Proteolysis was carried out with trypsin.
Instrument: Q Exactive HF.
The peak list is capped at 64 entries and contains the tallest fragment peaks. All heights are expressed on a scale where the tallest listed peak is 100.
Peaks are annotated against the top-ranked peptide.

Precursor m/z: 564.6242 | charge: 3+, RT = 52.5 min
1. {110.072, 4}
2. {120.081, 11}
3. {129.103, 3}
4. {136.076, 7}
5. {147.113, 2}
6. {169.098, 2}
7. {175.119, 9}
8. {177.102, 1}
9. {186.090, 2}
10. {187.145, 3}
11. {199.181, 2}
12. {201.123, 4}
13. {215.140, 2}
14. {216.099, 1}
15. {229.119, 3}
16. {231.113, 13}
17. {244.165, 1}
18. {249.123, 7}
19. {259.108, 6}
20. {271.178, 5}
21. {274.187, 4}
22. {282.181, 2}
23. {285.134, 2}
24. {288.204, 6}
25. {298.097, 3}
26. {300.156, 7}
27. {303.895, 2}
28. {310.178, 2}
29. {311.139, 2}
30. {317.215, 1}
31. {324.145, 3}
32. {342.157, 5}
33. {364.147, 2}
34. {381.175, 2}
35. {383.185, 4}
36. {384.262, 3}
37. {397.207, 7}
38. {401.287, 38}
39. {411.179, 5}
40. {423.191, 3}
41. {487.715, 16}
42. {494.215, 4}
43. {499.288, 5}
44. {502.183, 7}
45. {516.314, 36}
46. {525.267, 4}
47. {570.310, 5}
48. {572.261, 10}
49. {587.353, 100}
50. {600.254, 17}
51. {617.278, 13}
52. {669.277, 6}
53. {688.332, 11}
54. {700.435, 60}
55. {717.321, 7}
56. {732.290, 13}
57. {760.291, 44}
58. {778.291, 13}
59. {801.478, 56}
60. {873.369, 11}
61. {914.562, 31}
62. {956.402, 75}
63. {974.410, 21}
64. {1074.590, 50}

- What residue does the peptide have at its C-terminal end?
  It is arginine (R).

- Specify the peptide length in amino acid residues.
  Peptide length = 14 residues.

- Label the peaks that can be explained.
  110.072 is H immonium | 120.081 is F immonium | 175.119 is y1 | 187.145 is internal IT-CO | 201.123 is internal DL-CO | 215.140 is internal IT | 229.119 is internal DL | 249.123 is a2 | 259.108 is b2-H2O | 271.178 is y2-NH3 | 285.134 is internal FH | 288.204 is y2 | 298.097 is internal HC(cam) | 300.156 is internal IAD | 342.157 is internal GFH | 384.262 is y3-NH3 | 401.287 is y3 | 411.179 is internal HC(cam)I | 487.715 is b8-H2O^2 | 499.288 is y4-NH3 | 502.183 is internal GFHC(cam) | 516.314 is y4 | 587.353 is y5 | 600.254 is b5-H2O | 700.435 is y6 | 760.291 is b6-H2O | 778.291 is b6 | 801.478 is y7 | 873.369 is b7-H2O | 914.562 is y8 | 974.410 is b8-H2O | 1074.590 is y9

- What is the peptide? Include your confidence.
  EFGFHC(cam)ITIADLIR (secure, 99%)

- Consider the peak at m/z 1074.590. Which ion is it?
  The m/z 1074.590 peak is y9, meaning the last 9 residues (CITIADLIR), charge 1+.

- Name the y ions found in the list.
  y1, y2, y3, y4, y5, y6, y7, y8 and y9.

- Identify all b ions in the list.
  b6.

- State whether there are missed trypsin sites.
  There are none.